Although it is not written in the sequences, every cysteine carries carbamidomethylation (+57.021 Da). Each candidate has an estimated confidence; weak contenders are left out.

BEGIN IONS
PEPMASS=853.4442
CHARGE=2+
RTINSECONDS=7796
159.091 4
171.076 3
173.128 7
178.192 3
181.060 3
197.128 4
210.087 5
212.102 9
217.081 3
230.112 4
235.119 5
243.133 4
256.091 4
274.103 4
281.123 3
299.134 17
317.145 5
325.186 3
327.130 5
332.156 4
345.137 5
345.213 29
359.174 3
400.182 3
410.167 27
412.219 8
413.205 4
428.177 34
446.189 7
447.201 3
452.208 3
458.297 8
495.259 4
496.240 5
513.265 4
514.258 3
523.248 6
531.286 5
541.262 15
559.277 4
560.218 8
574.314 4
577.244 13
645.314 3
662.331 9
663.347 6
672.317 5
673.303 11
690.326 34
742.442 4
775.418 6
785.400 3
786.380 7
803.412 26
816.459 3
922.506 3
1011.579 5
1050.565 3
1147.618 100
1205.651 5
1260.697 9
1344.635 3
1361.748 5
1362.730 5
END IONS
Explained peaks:
- y3+ +PTK, 345.21
- y4+ +I, 458.30
- y7+ +MNI, 816.46
- y9+ +SF, 1050.57
- y10+ +P, 1147.62
- y10++, 574.31
- y11+ +I, 1260.70
- y12+ +T, 1361.75
- b2+ +ES, 217.08
- b3+ +G, 274.10
- b4+ +A, 345.14
- b5+ +T, 446.19
- b6+ +I, 559.28
- b3-H2O+, 256.09
- b4-H2O+, 327.13
- b5-H2O+, 428.18
- b6-H2O+, 541.26
- b13-NH3+, 1344.64
- a4+, 317.15
- internal GAT-H2O, 212.10
- internal GAT, 230.11
- internal MNI, 359.17
- internal PSFMN, 577.24
- internal PSFMNI, 690.33
Candidates, best first:
  ESGATIPSFMNIIPTK: confident
Modifications: none | Precursor mass error: -1.1 ppm | Matched intensity: 56% | Cleavages seen: 9 of 15 | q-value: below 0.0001 | Neutral mass: 1704.874 Da | Residues whose order the peaks leave open: E1-S2, S8-F9, M10-I12, P14-K16

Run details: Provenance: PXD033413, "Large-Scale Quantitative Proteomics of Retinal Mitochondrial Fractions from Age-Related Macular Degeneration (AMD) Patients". The analysed material came from Homo sapiens. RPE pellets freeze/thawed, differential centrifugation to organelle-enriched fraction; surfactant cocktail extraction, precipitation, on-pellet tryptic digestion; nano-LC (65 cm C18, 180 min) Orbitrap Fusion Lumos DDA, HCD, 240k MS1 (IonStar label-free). Recorded for this sample: material: retinal pigment epithelium, organelle-enriched fraction; clinical group: early AMD (Minnesota Grading System stage 2). Digestion: trypsin. The instrument was Orbitrap Fusion Lumos.